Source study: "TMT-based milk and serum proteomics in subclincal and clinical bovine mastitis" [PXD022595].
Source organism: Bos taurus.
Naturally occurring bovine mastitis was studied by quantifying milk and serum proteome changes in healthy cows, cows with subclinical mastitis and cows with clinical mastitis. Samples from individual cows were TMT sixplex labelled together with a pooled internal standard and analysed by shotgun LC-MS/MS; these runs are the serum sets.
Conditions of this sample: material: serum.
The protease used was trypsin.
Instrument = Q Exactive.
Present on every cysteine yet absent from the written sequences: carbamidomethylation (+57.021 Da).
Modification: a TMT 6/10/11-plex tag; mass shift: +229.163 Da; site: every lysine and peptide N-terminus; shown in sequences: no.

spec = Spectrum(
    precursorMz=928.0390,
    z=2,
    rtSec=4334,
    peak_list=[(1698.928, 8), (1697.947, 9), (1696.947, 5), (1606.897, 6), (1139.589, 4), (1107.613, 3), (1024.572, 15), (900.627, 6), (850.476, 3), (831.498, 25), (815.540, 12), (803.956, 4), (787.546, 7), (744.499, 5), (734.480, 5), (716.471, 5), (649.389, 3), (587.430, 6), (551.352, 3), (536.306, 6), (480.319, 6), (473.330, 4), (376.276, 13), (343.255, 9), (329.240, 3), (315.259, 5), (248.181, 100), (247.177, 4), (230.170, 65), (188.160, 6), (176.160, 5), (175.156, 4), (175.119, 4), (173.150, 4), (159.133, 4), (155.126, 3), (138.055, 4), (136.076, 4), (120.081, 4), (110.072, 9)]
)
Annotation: y1 = 376.28 | y2 = 536.31 | y3 = 649.39 | y6 = 1024.57 | y7 = 1139.59 | b1 = 587.43 | b2 = 716.47 | b3 = 831.50 | b5 = 1107.61 | Imm-F = 120.08 | cleaved tag = 230.17
Shortlist:
1. KEN[Deamidated]FEVLCK (confidence 0.99)
Chemical formula: C75[13C]12H142N15[15N]3O23S | Calculated monoisotopic mass: 1854.0530 Da | Precursor mass error: +5.7 ppm | Bond coverage: 7 of 8 | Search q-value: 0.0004 | Organism: Bos taurus | Precursor neutral mass: 1854.063 Da | Residues the ladder does not order: F4-E5